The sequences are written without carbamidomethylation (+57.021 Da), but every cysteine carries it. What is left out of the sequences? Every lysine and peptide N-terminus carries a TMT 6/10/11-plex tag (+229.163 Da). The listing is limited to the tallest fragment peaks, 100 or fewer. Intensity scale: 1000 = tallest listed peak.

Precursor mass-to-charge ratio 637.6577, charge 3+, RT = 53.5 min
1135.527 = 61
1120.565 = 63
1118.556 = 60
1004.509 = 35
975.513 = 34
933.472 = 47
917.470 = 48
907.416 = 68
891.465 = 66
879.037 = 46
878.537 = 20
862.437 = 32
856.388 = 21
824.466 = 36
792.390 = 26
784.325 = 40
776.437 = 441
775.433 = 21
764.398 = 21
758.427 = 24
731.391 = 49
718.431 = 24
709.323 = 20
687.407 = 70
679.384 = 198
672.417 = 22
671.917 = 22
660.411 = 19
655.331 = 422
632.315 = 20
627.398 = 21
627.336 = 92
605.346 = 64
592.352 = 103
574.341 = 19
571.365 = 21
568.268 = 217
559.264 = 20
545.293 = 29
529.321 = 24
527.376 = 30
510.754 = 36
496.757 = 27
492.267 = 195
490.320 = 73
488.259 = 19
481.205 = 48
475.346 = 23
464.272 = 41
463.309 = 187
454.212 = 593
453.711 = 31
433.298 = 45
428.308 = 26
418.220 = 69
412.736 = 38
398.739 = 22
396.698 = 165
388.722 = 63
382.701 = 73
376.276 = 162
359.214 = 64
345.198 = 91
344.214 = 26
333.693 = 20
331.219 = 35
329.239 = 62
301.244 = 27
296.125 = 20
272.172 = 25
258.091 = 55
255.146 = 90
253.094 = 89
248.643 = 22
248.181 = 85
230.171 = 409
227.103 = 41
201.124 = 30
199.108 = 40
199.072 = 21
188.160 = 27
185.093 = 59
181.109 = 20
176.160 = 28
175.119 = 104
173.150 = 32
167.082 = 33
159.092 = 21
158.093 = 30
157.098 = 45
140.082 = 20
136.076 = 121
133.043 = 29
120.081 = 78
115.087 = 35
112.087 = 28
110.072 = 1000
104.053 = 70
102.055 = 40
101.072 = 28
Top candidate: DFYHDLDPSESK [confident, 99%]
Modified residues: only the fixed ones
Formula: C80[13C]8H129N17[15N]2O28
Calculated monoisotopic mass: 1909.9464 Da
Error: +2.6 ppm
Intensity explained: 68%
Backbone bonds with an ion: 11 of 11
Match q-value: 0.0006
Order not fixed by the main ion series: none
What each peak is: 102.055 Imm-E, 110.072 Imm-H, 120.081 Imm-F, 136.076 Imm-Y, 157.098 int(PS-CO), 167.082 int(PS-H2O), 185.093 int(PS), 230.171 cleaved tag, 253.094 int(HD), 345.198 b1+, 376.276 y1+, 388.722 y5++, 396.698 b4++, 454.212 b5++, 463.309 y2+, 464.272 a2+, 481.205 int(HDLD), 492.267 b2+, 510.754 b6++, 559.264 b7-H2O++, 568.268 b7++, 574.341 y3-H2O+, 592.352 y3+, 627.336 a3+, 655.331 b3+, 679.384 y4+, 758.427 y5-H2O+, 764.398 a4+, 776.437 y5+, 792.390 b4+, 891.465 y6+, 907.416 b5+, 1135.527 b7+
Probably co-isolated: EWVSMAAPR (2+), giving 175.119 y1+, 272.172 y2+, 545.293 b2+, 731.391 b4+, 862.437 b5+, 917.470 y8+, 933.472 b6+, 1004.509 b7+

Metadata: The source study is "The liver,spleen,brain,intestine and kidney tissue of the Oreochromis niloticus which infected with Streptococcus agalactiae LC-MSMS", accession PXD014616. Sample origin: Oreochromis niloticus niloticus. Nile tilapia were infected with a virulent Streptococcus agalactiae strain (HN016) or its attenuated passage-derived strain (YM001), alongside uninfected controls, to study how the pathogen causes acute meningitis. Host tissues were analysed by TMT-labelled quantitative proteomics with high-pH peptide fractionation. Experimental condition: fraction: 5. The digesting enzyme was trypsin. Precursors were fragmented using HCD; instrument: Q Exactive.